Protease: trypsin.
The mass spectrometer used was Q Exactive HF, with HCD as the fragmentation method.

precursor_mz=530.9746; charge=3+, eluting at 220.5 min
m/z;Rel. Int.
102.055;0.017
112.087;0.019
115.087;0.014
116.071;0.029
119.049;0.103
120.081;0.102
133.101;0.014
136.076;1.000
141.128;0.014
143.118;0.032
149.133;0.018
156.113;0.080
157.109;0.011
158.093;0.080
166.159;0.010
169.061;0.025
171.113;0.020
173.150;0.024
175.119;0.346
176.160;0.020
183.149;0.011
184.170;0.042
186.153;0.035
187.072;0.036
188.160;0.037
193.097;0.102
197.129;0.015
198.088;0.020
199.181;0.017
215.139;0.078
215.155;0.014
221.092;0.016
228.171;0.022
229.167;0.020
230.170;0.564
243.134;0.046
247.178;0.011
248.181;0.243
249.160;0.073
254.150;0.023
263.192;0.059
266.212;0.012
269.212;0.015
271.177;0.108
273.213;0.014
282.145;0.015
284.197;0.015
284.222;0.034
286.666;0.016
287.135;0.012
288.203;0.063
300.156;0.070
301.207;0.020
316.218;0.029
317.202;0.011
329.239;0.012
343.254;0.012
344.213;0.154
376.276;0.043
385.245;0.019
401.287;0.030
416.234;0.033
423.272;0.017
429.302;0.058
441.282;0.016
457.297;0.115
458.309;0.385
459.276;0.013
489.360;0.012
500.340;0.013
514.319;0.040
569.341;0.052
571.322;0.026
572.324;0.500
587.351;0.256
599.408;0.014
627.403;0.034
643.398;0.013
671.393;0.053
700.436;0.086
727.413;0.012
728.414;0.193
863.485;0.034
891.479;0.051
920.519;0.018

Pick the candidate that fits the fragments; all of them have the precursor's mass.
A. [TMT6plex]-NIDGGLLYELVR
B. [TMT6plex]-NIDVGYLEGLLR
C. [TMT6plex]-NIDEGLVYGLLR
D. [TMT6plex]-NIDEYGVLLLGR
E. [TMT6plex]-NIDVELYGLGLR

B

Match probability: 99%
Fragment matches: immonium Y at 136.076, cleaved tag at 230.170, b3 at 572.324, y4 at 458.309, y1 at 175.119, y5 at 587.351, b5 at 728.414, b1 at 344.213, b2 at 457.297, y2-NH3 at 271.177, int(GY-CO) at 193.097, y6 at 700.436, y1-NH3 at 158.093, int(LE-CO) at 215.139, int(LEG) at 300.156, y2 at 288.203, a2 at 429.302, b4 at 671.393, y5-H2O at 569.341, b6 at 891.479, int(LE) at 243.134, int(EG) at 187.072, a6 at 863.485, int(GL-CO) at 143.118, y3 at 401.287, a1 at 316.218, int(EG-H2O) at 169.061, int(GL) at 171.113, immonium R-NH3 at 112.087, y8 at 920.519, immonium E at 102.055, y4-NH3 at 441.282, int(GY) at 221.092, int(GLL) at 284.197, int(LEG-H2O) at 282.145, a4 at 643.398, y1-H2O at 157.109